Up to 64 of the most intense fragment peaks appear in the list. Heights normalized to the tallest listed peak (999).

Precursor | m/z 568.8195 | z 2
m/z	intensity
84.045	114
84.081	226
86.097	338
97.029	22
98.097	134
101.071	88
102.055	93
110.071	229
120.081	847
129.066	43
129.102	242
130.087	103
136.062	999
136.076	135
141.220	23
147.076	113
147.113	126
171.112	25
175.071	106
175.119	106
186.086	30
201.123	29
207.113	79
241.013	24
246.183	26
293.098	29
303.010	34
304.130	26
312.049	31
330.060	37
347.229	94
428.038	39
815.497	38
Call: SSFGGQIITVK
P(correct): 0.99
Monoisotopic mass: 1135.6237 Da
Precursor mass error: +0.6 ppm
Cleavages seen: 5 of 10
From protein: Regulator of ribonuclease activity A (rraA, A6TGB9)
Observed mass: 1135.624 Da
Identified fragments: imm. Q-NH3 84.045 | imm. K-NH3 84.081 | imm. L/I 86.097 | imm. Q 101.071 | imm. F 120.081 | y1-H2O+ 129.102 | y1-NH3+ 130.087 | a2+ 147.076 | y1+ 147.113 | b2+ 175.071 | y2+ 246.183 | b3-H2O+ 304.130 | y3+ 347.229 | y8+ 815.497

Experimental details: Sample origin: Klebsiella pneumoniae. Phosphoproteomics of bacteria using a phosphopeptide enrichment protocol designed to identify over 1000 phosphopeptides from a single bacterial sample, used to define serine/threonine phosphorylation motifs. Conditions of this sample: extract: phosphopeptide enrichment. Peptides were produced with trypsin as the protease. Tandem mass spectra were obtained on TripleTOF 5600.